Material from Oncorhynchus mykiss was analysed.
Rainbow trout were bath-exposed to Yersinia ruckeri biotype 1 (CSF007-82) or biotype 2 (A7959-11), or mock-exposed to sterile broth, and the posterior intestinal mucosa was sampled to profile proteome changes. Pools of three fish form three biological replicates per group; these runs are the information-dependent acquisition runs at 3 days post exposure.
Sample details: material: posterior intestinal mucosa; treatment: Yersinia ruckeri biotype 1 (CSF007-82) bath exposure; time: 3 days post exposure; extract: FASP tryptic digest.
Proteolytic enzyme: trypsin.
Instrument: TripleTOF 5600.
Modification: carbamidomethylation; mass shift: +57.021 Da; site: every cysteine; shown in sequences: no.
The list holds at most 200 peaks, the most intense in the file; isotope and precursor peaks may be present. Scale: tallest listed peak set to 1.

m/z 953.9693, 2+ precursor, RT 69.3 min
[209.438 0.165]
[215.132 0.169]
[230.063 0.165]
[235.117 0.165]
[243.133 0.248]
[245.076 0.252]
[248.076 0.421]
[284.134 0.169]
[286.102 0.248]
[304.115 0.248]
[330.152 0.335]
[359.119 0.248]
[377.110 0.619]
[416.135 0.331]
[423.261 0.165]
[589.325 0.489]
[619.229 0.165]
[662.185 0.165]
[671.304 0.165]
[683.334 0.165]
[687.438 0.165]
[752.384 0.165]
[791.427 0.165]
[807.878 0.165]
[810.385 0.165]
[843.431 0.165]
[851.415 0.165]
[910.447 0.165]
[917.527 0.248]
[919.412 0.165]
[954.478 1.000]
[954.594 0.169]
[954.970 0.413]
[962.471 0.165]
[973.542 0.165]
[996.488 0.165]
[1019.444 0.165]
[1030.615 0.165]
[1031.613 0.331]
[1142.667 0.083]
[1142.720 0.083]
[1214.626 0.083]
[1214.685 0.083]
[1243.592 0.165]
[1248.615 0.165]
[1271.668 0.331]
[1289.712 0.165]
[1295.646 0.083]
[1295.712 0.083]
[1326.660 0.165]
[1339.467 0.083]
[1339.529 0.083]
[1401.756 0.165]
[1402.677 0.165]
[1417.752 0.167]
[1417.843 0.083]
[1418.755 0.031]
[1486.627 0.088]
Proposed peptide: CSELEEELKTVTNNLK 0.90
Modified residues: only the fixed ones | Chemical formula: C79H135N21O31S | Error: -5.9 ppm | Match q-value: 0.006 | Neutral mass: 1905.924 Da
Peak labels:
589.325 y5
917.527 y8
1030.615 y9
1417.752 y12
377.110 b3
619.229 b5
1271.668 y11-17
230.063 b2-18
1418.755 y12 M+1